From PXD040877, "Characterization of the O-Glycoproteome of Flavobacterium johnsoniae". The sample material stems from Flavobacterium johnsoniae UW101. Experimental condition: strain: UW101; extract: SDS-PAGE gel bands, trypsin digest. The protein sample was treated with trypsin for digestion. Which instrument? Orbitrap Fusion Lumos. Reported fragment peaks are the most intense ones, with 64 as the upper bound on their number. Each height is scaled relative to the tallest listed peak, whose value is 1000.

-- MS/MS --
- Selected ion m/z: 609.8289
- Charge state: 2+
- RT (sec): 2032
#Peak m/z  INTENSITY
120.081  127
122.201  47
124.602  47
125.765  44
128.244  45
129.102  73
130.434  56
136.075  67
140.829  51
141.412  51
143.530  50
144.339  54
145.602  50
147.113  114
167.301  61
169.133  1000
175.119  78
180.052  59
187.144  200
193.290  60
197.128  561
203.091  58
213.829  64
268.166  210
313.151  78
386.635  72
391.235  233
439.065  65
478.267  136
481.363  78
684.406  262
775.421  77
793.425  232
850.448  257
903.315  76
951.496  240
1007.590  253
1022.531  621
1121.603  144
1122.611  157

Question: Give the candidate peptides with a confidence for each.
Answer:
* PVATGPAFSPFK | confident, 99%

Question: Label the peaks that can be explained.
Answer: {"147.113": "y1", "391.235": "y3", "478.267": "y4", "793.425": "y7", "850.448": "y8", "951.496": "y9", "1022.531": "y10", "1121.603": "y11", "197.128": "b2", "268.166": "b3", "129.102": "y1-H2O", "775.421": "y7-H2O", "169.133": "a2", "120.081": "Imm-F", "1122.611": "y11 isotope"}

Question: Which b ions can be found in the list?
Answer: b2 and b3.

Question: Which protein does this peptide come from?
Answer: YD repeat-containing protein (Fjoh_3729, A5FDH8), residues 897 to 908; number of other genes with the same peptide: 1.

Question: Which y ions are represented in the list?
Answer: y1, y3, y4, y7, y8, y9, y10 and y11.

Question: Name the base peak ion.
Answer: The signal at m/z 169.133 corresponds to a2, namely the first 2 residues (PV), charge 1+, minus CO.